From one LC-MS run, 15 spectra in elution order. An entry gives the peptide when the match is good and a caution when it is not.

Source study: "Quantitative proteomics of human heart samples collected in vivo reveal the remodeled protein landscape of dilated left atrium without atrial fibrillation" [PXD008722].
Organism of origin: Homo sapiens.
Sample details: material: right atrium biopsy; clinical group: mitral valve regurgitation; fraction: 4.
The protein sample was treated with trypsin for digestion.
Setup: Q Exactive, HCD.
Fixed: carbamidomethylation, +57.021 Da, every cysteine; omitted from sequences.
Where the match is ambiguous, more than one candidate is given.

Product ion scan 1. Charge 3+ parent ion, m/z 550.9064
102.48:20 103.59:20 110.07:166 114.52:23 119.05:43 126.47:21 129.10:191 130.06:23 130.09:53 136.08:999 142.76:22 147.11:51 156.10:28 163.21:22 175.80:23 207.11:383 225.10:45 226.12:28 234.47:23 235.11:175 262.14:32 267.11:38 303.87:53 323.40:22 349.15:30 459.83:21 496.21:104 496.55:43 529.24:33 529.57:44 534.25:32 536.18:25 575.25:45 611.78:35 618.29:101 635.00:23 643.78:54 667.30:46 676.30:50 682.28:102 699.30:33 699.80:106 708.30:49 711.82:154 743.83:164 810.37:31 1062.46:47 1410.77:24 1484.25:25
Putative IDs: {"YAEHSHDKWSM[Oxidation]DK with an M+1 precursor": "98%"}
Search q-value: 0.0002
Source protein: Ryanodine receptor 2 (RYR2, Q92736)
Residues: 2724-2736
Peak identities: immonium Y (136.08), a2 (207.11), y1-H2O (129.10), b2 (235.11), immonium H (110.07), y12++ (743.83), y12-CH4SO++ (711.82), y11-NH3++ (699.80), y4 (496.21), y5 (682.28), y5-CH4SO (618.29), y10++ (643.78), y1-NH3 (130.09), y1 (147.11), y11-CH4SO++ (676.30), y11++ (708.30), y8 (1062.46), y9++ (575.25), int HS (225.10), prec-CH4SO+++ M+1 (529.57), int EH (267.11), y10-CH4SO++ (611.78), y11-H2O++ (699.30), prec-CH4SO+++ (529.24), y2 (262.14), y6 (810.37), int WSM[Oxidation]D (536.18)

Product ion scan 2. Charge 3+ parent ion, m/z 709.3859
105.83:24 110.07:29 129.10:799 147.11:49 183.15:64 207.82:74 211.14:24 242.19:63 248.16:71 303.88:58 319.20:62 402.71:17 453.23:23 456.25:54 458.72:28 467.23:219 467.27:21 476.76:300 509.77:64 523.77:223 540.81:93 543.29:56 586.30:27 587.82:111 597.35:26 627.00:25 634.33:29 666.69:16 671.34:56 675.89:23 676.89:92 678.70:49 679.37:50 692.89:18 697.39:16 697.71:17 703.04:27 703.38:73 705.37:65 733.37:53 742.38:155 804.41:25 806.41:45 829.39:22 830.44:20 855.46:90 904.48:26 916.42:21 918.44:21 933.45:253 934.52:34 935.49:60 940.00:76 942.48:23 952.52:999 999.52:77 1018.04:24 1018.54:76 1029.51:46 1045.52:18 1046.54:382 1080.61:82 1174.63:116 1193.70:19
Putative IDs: {"KKGH[Oxidation]HEAEIKPLAQSHATK": "40%", "KKGH[Oxidation]HEAELKPLAQSHATK": "30%", "another sequence or form": "30%"}
The I/L forms fit the peaks equally well.
Peak identities (first sequence): y9 (952.52), b2++ (129.10), b9 (1046.54), y9++ (476.76), b8 (933.45), b9++ (523.77), b8++ (467.23), y7 (742.38), b10 (1174.63), b10++ (587.82), y10++ (540.81), y8 (855.46), y10 (1080.61), y18++ (999.52), a9 (1018.54), b17++ (940.00), prec-H2O+++ (703.38), y2 (248.16), int PL-CO (183.15), int IK (242.19), y3 (319.20), y6 (671.34), y5 (543.29), y4 (456.25), b6 (733.37), y1 (147.11), b9-NH3 (1029.51), int PLAQSH (634.33), immonium H (110.07), b8-NH3++ (458.72), y11++ (597.35), b16++ (904.48), b7 (804.41), int PL (211.14), b8-NH3 (916.42), b4 (467.27), y15++ (830.44), y11 (1193.70), b12++ (692.89), b7++ (402.71), y18+++ (666.69), y13++ (697.39)

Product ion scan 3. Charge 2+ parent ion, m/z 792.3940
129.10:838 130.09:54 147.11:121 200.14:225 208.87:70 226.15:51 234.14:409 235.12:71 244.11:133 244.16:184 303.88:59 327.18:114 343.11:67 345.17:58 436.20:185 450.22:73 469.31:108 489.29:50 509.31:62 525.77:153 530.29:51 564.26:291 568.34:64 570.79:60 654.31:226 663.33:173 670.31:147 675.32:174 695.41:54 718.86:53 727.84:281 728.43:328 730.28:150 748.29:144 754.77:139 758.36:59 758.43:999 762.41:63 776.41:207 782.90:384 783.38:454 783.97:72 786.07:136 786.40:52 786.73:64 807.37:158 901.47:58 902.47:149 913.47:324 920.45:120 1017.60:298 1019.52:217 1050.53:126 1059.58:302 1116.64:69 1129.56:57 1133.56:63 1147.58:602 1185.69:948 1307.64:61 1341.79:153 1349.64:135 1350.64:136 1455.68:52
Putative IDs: {"KFCPHHLVNSESK with an M+1 precursor": "99%"}
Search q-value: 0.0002
Source protein: DDB1- and CUL4-associated factor 8 (DCAF8, Q5TAQ9)
Residues: 375-387
Peak identities: y1-H2O (129.10), y10 (1147.58), prec-NH3++ (783.38), y2 (234.14), y8 (913.47), y5 (564.26), y12++ (727.84), y11++ (654.31), b8 (1019.52), y7 (776.41), b3 (436.20), b11++ (675.32), y6 (663.33), b6 (807.37), y9++ (525.77), b5 (670.31), b11 M+1 (1350.64), b11 (1349.64), y9 (1050.53), y1 (147.11), b7 (920.45), y4 (450.22), int PH (235.12), b9 (1133.56), y3-H2O (345.17), y10-H2O (1129.56), y1-NH3 (130.09)

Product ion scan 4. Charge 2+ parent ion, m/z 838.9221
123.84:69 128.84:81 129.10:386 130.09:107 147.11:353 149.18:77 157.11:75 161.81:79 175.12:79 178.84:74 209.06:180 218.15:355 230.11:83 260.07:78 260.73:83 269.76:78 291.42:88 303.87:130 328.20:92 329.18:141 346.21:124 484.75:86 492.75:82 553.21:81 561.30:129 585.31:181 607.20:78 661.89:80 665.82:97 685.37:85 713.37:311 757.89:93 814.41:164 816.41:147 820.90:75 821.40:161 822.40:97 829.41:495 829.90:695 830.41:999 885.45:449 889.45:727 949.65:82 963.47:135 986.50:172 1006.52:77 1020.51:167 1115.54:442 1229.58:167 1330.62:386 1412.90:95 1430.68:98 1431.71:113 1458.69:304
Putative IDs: {"RNNSLQTATENTQAK with an M+1 precursor": "99%"}
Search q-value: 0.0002
Source protein: Isoform 2 of FK506-binding protein 15 (FKBP15, Q5T1M5-2)
Residues: 616-630
Peak identities: prec-NH3++ M+1 (830.41), prec-NH3++ (829.90), prec-H2O++ (829.41), b8 (885.45), b10 (1115.54), b12 (1330.62), y1-H2O (129.10), y2 (218.15), y1 (147.11), b6 (713.37), b13 (1458.69), b5 (585.31), b9 (986.50), b11 (1229.58), b7 (814.41), y3-NH3 (329.18), y9 (963.47), y5 (561.30), y3 (346.21), y1-NH3 (130.09), a13 (1430.68), b12++ (665.82), y3-H2O (328.20), b9-H2O++ (484.75), int QT (230.11)

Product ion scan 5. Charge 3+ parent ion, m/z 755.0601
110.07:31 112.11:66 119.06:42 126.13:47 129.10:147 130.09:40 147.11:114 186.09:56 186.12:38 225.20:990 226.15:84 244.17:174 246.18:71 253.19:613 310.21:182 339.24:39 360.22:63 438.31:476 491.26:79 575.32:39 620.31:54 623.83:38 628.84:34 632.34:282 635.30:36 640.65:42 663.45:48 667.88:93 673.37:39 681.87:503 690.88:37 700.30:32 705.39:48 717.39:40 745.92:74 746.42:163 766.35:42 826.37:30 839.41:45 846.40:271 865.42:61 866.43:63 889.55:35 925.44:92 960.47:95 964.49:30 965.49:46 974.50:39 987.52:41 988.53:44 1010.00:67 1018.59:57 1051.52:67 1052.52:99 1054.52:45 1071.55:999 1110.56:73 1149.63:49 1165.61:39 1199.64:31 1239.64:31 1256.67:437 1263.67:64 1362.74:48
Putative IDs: {"ASDRLTMKNDHISAHLEVPK with an M+1 precursor": "80%", "another sequence or form": "20%"}
Peak identities: y2 (244.17), y1-H2O (129.10), y1 (147.11), b17++ (960.47), y2-H2O (226.15), b18++ (1010.00), y6-NH3 (705.39), b15++ (839.41), y1-NH3 (130.09), b11++ (635.30), immonium H (110.07)

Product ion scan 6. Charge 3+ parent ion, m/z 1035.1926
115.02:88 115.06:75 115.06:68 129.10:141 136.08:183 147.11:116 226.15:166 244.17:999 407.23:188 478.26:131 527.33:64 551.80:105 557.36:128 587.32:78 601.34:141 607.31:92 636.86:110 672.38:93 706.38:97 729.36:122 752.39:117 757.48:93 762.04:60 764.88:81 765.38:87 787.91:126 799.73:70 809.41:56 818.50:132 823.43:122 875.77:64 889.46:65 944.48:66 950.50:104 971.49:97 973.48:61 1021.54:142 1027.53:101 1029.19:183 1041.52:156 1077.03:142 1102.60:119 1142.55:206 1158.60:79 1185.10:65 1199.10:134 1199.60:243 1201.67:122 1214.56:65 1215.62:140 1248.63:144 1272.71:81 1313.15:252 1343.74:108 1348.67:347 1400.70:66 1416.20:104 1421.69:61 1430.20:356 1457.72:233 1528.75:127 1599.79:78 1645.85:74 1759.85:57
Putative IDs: {"LRKEGGQYGLVAACAAGGQGHAMIVEAYPK with an M+1 precursor": "99%"}
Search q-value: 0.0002
Source protein: Trifunctional enzyme subunit beta, mitochondrial (HADHB, P55084)
Residues: 445-474
Peak identities: y2 (244.17), b28++ (1430.20), b27++ (1348.67), b26++ (1313.15), b24++ M+1 (1199.60), y14 (1457.72), b23++ (1142.55), y3 (407.23), immonium Y (136.08), prec-NH3+++ (1029.19), y2-H2O (226.15), b21++ (1041.52), b25++ (1248.63), y9 (1021.54), b22++ (1077.03), b11++ (601.34), y1-H2O (129.10), y11 (1215.62), b24++ (1199.10), y4 (478.26), y15 (1528.75), b15++ (787.91), y14++ (729.36), b16++ (823.43), b11 (1201.67), b10 (1102.60), b14++ (752.39), y1 (147.11), b12++ (636.86), b13 (1343.74), b10++ (551.80), y8 (950.50), y6 (706.38), b13++ (672.38), y5 (607.31), y15++ M+1 (765.38), y15++ (764.88), b12 (1272.71), y10 (1158.60), y16 (1599.79), b16 (1645.85), b19++ (944.48), y13 (1400.70), b4 (527.33), b28-NH3++ (1421.69)

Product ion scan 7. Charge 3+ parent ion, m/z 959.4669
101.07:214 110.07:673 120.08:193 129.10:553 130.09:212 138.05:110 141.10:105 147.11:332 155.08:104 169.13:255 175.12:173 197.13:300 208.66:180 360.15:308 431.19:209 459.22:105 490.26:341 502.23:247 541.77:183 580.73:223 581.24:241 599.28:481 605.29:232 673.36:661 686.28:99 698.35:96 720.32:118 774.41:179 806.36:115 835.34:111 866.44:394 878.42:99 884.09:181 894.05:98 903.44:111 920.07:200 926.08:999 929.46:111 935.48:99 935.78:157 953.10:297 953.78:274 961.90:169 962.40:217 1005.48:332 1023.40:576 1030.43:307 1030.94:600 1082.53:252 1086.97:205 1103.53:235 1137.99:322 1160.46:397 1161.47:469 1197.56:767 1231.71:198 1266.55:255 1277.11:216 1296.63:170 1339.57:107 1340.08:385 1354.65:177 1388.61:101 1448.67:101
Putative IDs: {"APGPPYSPVPAESESLVN[Deamidated]GNHTPQTATR with an M+1 precursor": "80%", "another sequence or form": "20%"}
Peak identities: y11 (1197.56), immonium H (110.07), y6 (673.36), y11++ (599.28), b9 (866.44), y19++ (1005.48), y10 (1082.53), y21++ (1103.53), y24++ (1277.11), immonium Q (101.07), y10++ (541.77), y25+++ (884.09), y7 (774.41), y1 (175.12), y12 (1296.63), a2 (141.10), b15-H2O (1448.67)

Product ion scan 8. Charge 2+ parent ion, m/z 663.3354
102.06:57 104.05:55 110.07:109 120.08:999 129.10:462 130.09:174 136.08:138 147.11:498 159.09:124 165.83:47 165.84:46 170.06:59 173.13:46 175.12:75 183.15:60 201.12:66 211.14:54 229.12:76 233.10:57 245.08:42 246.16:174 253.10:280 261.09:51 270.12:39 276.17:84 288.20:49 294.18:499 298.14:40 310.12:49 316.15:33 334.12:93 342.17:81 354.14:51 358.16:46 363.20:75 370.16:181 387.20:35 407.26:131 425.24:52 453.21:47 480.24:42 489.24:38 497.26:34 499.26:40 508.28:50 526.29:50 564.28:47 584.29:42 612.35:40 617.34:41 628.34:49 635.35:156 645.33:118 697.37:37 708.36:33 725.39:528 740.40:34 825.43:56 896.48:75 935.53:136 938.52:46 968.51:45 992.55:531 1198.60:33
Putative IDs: {"WM[Oxidation]GPIPPAVN[Deamidated]AR": "80%", "W[Oxidation]MGPIPPAVN[Deamidated]AR": "10%"}
The site of the modification is ambiguous.
Source protein: Glutathione S-transferase kappa 1 (GSTK1, Q9Y2Q3)
Residues: 214-225
Peak identities (first sequence): y10 (992.55), y7 (725.39), y2 (246.16), y9 (935.53), immonium W (159.09), b2 (334.12), y7++ (363.20), y1 (175.12), immonium M (104.05), y6 (628.34), int PPAVN[Deamidated] (480.24), b2-CH4SO (270.12), y7-NH3 (708.36)

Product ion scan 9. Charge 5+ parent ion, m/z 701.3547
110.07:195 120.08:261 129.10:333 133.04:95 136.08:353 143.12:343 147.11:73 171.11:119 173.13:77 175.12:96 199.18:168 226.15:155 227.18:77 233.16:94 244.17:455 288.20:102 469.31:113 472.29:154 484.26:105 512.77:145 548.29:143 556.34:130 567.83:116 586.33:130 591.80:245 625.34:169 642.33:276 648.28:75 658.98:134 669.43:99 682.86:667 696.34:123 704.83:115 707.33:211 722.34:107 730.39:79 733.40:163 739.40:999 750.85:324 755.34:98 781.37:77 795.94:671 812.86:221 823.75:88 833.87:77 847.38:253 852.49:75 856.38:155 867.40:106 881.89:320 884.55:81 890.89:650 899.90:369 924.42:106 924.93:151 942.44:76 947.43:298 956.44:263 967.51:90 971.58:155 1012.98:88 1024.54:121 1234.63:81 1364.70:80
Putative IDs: {"KAASAYDYGSSHGLTDSSLLLDDYSSKLSPKPK with an M+1 precursor": "99%"}
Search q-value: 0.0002
Source protein: Myomesin-1 (MYOM1, P52179)
Residues: 85-117
Peak identities: y13++ (739.40), y14++ (795.94), y12++ (682.86), b18-H2O++ (890.89), y2 (244.17), b18++ (899.90), immonium Y (136.08), int GL-CO (143.12), y1-H2O (129.10), b19-H2O++ (947.43), b19++ (956.44), b17-H2O++ (847.38), b16++ (812.86), b7 (707.33), immonium H (110.07), y11++ (625.34), int LL-CO (199.18), y2-H2O (226.15), b17++ (856.38), y9 (971.58), y5 (556.34), int GL (171.11), y10++ (567.83), b14++ (704.83), y4 (469.31), y6 (669.43), b15++ (755.34), b20++ (1012.98), y8 (884.55), y12 (1364.70), y13-H2O++ (730.39), int LL (227.18), b13++ (648.28), y15++ (852.49), y1 (147.11)

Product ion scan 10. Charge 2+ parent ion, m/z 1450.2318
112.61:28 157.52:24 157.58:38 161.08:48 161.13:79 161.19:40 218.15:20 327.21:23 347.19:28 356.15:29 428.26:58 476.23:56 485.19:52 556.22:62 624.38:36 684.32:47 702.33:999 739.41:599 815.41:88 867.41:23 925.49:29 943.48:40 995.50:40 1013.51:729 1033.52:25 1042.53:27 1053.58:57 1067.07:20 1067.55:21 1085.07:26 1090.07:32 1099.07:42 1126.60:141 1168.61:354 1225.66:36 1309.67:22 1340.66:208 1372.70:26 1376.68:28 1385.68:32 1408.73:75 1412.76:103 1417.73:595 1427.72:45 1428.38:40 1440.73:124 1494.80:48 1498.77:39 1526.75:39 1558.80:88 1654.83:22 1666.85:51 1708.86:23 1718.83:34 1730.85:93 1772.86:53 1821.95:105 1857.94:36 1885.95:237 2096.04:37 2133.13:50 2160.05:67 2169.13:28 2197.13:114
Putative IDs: {"RVATPVDWKDGDSVM[Oxidation]VLPTIPEEEAK with an M+1 precursor": "99%"}
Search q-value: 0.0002
Source protein: Peroxiredoxin-6 (PRDX6, P30041)
Residues: 174-199
Peak identities: y6 (702.33), y9 (1013.51), b7 (739.41), prec-CH4SO++ (1417.73), b10 (1168.61), b17 (1885.95), b12 (1340.66), y10 (1126.60), prec-H2O++ (1440.73), b20 (2197.13), b17-CH4SO (1821.95), y16 (1730.85), y14 (1558.80), y7 (815.41), y19 (2160.05), int PEEEA (556.22), b4 (428.26), b9 (1053.58), y4 (476.23), b16 (1772.86), int PEEE (485.19), y16-CH4SO (1666.85), b20-CH4SO (2133.13), y14-CH4SO (1494.80), y6-H2O (684.32), b20++ (1099.07), b17++ (943.48), y9-H2O (995.50), b14 (1526.75), a14 (1498.77), y19-CH4SO (2096.04), b6 (624.38), a17 (1857.94), b20-H2O++ (1090.07), b8 (925.49), int PEE (356.15), b25++ (1376.68), y3 (347.19), a20 (2169.13), b19++ (1042.53), y12 (1372.70), b19-H2O++ (1033.52), b16-CH4SO (1708.86), b3 (327.21), y2 (218.15)

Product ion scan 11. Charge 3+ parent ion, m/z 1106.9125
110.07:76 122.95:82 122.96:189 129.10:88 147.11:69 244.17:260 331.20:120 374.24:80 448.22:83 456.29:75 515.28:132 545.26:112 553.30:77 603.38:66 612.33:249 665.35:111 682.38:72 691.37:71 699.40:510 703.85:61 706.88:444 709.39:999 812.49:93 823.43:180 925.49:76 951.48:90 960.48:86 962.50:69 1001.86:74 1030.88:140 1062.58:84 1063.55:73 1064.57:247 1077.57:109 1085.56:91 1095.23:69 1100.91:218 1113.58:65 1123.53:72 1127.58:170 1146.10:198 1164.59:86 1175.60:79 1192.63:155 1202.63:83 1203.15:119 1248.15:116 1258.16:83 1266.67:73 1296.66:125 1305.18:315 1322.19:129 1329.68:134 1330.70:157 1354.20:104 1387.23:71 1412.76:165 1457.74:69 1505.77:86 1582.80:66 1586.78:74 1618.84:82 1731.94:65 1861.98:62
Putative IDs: {"LDSTQLQQLHNQVLLEQHQLQNPPPSSPK with an M+1 precursor": "99%"}
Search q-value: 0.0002
Source protein: Myopalladin (MYPN, Q86TC9)
Residues: 658-686
Peak identities: y7 (709.39), b22++ (1305.18), y2 (244.17), y6 (612.33), y10 (1064.57), prec-NH3+++ (1100.91), y20++ (1146.10), y8 (823.43), b19++ (1127.58), y23++ (1330.70), y11 (1192.63), y12 (1329.68), y5 (515.28), y23-NH3++ (1322.19), b22-NH3++ (1296.66), y3 (331.20), b21++ (1248.15), b5 (545.26), y12++ (665.35), y19++ (1077.57), y9 (951.48), y1-H2O (129.10), b13 (1505.77), b10 (1164.59), y22-NH3++ (1258.16), y21++ (1202.63), b14 (1618.84), y11-NH3 (1175.60), immonium H (110.07), y14 (1586.78), y22++ (1266.67), b18++ (1063.55), y7-H2O (691.37), y24++ (1387.23), y13 (1457.74), y1 (147.11), b15 (1731.94), b12++ (703.85)

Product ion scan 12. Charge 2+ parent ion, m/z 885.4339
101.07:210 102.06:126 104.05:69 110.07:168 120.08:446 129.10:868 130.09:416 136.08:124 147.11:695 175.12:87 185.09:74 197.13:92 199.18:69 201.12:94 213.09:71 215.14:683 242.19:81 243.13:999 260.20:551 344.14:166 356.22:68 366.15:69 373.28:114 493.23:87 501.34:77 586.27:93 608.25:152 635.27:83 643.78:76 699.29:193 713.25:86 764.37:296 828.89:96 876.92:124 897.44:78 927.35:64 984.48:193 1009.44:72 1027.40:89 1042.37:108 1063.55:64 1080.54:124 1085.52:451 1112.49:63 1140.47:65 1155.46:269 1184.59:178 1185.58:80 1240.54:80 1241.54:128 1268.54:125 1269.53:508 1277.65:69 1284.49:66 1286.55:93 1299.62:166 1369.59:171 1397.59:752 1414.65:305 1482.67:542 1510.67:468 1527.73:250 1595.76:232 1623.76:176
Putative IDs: no reliable match

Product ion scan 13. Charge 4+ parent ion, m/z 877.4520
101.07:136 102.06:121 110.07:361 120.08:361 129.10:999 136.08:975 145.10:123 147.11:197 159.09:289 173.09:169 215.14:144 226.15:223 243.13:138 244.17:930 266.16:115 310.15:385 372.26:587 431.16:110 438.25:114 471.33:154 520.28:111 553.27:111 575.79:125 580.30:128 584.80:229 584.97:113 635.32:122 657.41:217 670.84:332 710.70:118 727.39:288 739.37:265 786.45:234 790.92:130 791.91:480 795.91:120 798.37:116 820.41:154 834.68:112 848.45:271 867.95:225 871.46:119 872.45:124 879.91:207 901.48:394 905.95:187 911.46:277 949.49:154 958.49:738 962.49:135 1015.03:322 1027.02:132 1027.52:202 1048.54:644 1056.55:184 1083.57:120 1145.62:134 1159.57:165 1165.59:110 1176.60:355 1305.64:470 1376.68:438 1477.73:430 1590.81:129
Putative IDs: {"TAHKN[Deamidated]GSTLKETAIELGYLTAEQFDEWVKPK with an M+1 precursor": "90%"}
Source protein: Fumarate hydratase, mitochondrial (FH, P07954)
Residues: 474-504
Peak identities: y1-H2O (129.10), immonium Y (136.08), y2 (244.17), b18++ (958.49), y8 (1048.54), y3 (372.26), b15++ (791.91), y10 (1305.64), y11 (1376.68), y12 (1477.73), y7 (901.48), b3 (310.15), immonium H (110.07), immonium F (120.08), y9 (1176.60), b13++ (670.84), b19++ (1015.03), immonium W (159.09), b14++ (727.39), b9 (911.46), b16++ (848.45), y12++ (739.37), y6 (786.45), b11++ (584.80), b17-H2O++ (867.95), y2-H2O (226.15), y5 (657.41), y17++ M+1 (1027.52), y1 (147.11), y15++ (905.95), b20-H2O++ (1056.55), b2 (173.09), y9-NH3 (1159.57), b18-H2O++ (949.49), y4 (471.33), int TL (215.14), int IE (243.13), immonium Q (101.07), y16++ (962.49), y17++ (1027.02), y13 (1590.81), y9-NH3++ (580.30), b11-H2O++ (575.79), a2 (145.10), b12++ (635.32), immonium E (102.06), y13++ (795.91), b20+++ (710.70), b8 (798.37), int HK (266.16), b4 (438.25), b17+++ (584.97), b5 (553.27), b10++ (520.28), b22++ (1165.59), int DEW (431.16)

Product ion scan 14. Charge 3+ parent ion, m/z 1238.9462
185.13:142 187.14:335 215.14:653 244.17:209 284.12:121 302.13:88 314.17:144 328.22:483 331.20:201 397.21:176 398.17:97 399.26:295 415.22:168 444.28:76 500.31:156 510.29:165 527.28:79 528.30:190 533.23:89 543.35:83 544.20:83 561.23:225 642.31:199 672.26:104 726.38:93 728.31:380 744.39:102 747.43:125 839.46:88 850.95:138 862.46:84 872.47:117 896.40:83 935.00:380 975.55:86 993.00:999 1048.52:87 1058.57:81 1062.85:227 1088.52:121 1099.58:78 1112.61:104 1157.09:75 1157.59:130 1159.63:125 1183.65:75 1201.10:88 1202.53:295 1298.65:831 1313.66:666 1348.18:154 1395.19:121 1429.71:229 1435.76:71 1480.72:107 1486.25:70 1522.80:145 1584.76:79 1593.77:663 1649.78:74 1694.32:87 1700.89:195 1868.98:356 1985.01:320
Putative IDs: {"TLLAEPEGNYPQSSIEPPMHSYLTSVAEEVLSPK with an M+1 precursor": "99%"}
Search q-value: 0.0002
Source protein: Titin (TTN, Q8WZ42)
Residues: 3887-3920
Peak identities: y18++ (993.00), y29++ (1593.77), b2 (215.14), b3 (328.22), a2 (187.14), y18 (1985.01), b4 (399.26), int PEGNY (561.23), y2 (244.17), y3 (331.20), int PQSSIE (642.31), b5 (528.30), b5-H2O (510.29), a5 (500.31), y14 (1522.80), y3-NH3 (314.17), int LA (185.13), y21++ (1157.59), y11 (1159.63), y25++ (1395.19), b10 (1088.52), int PEG (284.12), y8 (872.47), y27++ (1480.72), int PEGN (398.17), y22++ (1201.10), y19-H2O++ (1048.52), y5 (543.35), y10 (1058.57), y29-H2O++ (1584.76), y4 (444.28), y30-NH3++ (1649.78), y13 (1435.76)

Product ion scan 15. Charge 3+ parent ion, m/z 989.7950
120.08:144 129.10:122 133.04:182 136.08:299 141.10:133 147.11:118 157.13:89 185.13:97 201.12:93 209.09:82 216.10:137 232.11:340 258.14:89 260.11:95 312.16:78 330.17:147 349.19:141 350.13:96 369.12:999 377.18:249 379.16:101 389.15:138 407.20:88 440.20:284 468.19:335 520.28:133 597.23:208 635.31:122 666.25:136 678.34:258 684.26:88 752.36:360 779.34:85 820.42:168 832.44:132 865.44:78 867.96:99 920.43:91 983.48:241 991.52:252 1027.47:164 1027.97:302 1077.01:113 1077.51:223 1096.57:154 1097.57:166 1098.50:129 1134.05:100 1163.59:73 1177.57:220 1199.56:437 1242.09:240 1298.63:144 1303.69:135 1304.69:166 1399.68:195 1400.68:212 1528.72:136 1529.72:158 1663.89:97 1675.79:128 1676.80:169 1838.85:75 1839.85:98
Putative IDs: {"EPCVESLVSQYFQ[Deamidated]TVTDYGKDLMEK": "98%"}
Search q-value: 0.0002
Source protein: Apolipoprotein A-II (APOA2, P02652)
Residues: 27-51
Peak identities: b3-H2O (369.12), y10 (1199.56), int CV-CO (232.11), b4-H2O (468.19), y17++ M+1 (1027.97), immonium Y (136.08), y8 (983.48), y18++ M+1 (1077.51), y12 M+1 (1400.68), b5-H2O (597.23), y12 (1399.68), immonium C(cam) (133.04), y14 M+1 (1676.80), y7 (820.42), y17++ (1027.47), y13 M+1 (1529.72), int ESL (330.17), y11 (1298.63), immonium F (120.08), int YGK (349.19), int CVE (389.15), int SQ (216.10), y13 (1528.72), y4 (520.28), y14 (1675.79), y5 (635.31), y1-H2O (129.10), y1 (147.11), y18++ (1077.01), int SQY (379.16), y15 M+1 (1839.85), int CV (260.11), int SL (201.12), y2-H2O (258.14), b6-H2O (684.26), y3 (407.20), b2-H2O (209.09), int ESL-H2O (312.16), y15 (1838.85)